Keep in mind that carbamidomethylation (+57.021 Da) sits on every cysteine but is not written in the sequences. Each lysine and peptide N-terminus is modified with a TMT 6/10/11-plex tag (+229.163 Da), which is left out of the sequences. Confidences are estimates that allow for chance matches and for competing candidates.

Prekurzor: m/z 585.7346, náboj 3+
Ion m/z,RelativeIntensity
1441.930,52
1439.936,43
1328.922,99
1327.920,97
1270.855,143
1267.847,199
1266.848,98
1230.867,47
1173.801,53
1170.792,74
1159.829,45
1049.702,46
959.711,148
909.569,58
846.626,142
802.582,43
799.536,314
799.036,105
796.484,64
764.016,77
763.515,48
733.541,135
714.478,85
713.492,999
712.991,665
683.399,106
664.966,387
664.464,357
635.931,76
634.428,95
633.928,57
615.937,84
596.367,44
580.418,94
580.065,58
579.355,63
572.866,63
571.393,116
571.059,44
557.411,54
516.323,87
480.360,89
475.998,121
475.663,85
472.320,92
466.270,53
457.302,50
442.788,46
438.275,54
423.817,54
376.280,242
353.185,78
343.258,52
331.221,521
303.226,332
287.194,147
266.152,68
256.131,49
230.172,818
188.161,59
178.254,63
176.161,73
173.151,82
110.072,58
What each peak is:
m/z 713.492: y9^2 13C
m/z 230.172: whole tag
m/z 712.991: y9^2
m/z 331.221: b1
m/z 664.966: y8^2 13C
m/z 664.464: y8^2
m/z 303.226: a1
m/z 376.280: y1
m/z 959.711: y4
m/z 846.626: y3
m/z 733.541: y2
m/z 475.998: y9^3 13C
m/z 683.399: b5
m/z 1328.922: y8 13C
m/z 1327.920: y8
m/z 580.418: y6^2
m/z 480.360: y4^2
m/z 475.663: y9^3
m/z 615.937: y7^2
m/z 353.185: internal PPAS
m/z 266.152: internal PPA
m/z 796.484: b6
m/z 579.355: internal PPASIL
m/z 909.569: b7
m/z 423.817: y3^2
m/z 466.270: internal PPASI
m/z 256.131: internal PAS
m/z 1230.867: y7
m/z 1159.829: y6
m/z 596.367: b4
Call: TPPASILLKK
Certainty: high
Also possible: none found
Share of listed intensity explained: 69%
Measured neutral mass: 1754.182 Da
Residues whose order the peaks leave open: none

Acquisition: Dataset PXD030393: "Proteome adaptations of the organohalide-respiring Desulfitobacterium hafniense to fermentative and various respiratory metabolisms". Origin (species): Desulfitobacterium hafniense DCB-2. Experimental condition: strain: DCB-2; material: cells; extract: OFF-Gel peptide fraction; fraction: 12. The enzyme used for digestion was trypsin. The instrument was Orbitrap Fusion Lumos, and the fragmentation method was HCD.